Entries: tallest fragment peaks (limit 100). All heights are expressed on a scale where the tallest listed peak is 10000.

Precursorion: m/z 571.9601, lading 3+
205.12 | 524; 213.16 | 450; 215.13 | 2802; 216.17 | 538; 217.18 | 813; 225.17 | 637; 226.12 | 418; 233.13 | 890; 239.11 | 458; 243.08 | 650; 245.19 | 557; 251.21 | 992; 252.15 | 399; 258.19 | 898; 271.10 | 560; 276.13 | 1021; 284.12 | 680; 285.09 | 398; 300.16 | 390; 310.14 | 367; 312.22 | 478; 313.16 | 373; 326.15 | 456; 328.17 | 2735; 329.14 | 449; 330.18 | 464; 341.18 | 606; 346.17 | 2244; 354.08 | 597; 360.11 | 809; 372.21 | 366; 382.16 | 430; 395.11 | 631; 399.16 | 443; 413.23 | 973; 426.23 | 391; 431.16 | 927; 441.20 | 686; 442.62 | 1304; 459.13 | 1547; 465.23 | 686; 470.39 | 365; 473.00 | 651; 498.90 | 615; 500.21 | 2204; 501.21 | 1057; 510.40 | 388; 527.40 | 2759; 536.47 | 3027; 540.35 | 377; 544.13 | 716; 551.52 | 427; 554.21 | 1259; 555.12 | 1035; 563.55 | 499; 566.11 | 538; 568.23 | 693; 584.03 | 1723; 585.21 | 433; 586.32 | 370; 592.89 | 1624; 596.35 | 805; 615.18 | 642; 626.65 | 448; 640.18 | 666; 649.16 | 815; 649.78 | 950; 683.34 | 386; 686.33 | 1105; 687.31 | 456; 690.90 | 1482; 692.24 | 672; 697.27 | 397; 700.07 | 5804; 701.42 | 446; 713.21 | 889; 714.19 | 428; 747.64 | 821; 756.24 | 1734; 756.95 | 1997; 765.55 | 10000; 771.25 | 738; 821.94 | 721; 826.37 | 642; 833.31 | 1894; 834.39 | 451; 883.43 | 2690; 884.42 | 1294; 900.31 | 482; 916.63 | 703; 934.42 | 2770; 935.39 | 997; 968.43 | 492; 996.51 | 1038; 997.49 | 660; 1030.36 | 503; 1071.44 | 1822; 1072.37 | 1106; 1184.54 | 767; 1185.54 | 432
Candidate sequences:
* ALMTLLHTFADSHEK: 99%
Calculated monoisotopic mass: 1712.8556 Da
Backbone bonds with an ion: 13 of 14
Protein: Uncharacterized protein YceG (yceG, O34809)
Location: 132-146
Species: Bacillus subtilis
Measured neutral mass: 1712.858 Da
Stretches of unproven order: E14-K15
Ions assigned:
mz,ion
276.13,y2 +EK
413.23,y3 +H
500.21,y4 +S
615.18,y5 +D
686.33,y6 +A
833.31,y7 +F
934.42,y8 +T
1071.44,y9 +H
536.47,y9^2+
1184.54,y10 +L
592.89,y10^2+
649.78,y11^2+ +L
700.07,y12^2+ +T
765.55,y13^2+ +M
821.94,y14^2+ +L
441.20,b8^2+
258.19,y2-H2O
527.40,y9-H2O^2+
690.90,y12-H2O^2+
399.16,b4-H2O
687.31,y6 isotope
834.39,y7 isotope
935.39,y8 isotope
1072.37,y9 isotope
1185.54,y10 isotope

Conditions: The sample was prepared from Bacillus subtilis subsp. subtilis NCIB 3610 = ATCC 6051 = DSM 10. Sample conditions: strain: NCIB 3610; material: pellicle biofilm cells; time: 32 h. Proteins were proteolysed with trypsin. Fragmentation = HCD. MS2 resolution: low (0.5 m/z tolerance).